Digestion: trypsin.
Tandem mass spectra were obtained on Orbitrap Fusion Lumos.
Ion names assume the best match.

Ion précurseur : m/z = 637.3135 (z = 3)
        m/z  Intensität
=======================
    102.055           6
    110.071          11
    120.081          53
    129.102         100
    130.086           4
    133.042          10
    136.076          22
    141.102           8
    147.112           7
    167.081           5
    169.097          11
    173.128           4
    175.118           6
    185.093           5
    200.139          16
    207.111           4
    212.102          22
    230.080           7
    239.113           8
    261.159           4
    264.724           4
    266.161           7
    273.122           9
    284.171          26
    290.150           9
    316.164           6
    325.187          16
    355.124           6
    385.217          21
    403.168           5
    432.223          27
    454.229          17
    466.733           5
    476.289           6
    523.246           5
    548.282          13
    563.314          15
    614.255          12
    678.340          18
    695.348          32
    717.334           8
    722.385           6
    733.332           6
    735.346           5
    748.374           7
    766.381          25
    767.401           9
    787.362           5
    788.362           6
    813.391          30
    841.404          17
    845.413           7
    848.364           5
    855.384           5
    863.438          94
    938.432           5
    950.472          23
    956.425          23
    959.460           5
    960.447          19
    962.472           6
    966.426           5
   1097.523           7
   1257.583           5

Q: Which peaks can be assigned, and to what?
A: 147.112 = y1, 284.171 = y2, 385.217 = y3, 548.282 = y4, 695.348 = y5, 766.381 = y6, 863.438 = y7, 432.223 = y7 2+, 950.472 = y8, 200.139 = b2, 813.391 = b7, 129.102 = y1-H2O, 130.086 = y1-NH3, 266.161 = y2-H2O, 748.374 = y6-H2O, 466.733 = y8-H2O 2+, 141.102 = internal PA-CO, 167.081 = internal SP-H2O, 169.097 = internal PA, 185.093 = internal SP, 212.102 = internal PN, 239.113 = internal TH, 316.164 = internal PAF, 325.187 = internal PNL, 454.229 = internal PNLE, 614.255 = internal PNLEC(+57.02), 717.334 = internal PAFYTH, 102.055 = imm. E, 110.071 = imm. H, 120.081 = imm. F, 133.042 = imm. C(cam), 136.076 = imm. Y

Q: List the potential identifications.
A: AKPNLEC(+57.02)FSPAFYTHK
Conf.: 99%

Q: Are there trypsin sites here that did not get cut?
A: Zero missed sites.

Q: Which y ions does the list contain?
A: y1, y2, y3, y4, y5, y6, y7 and y8.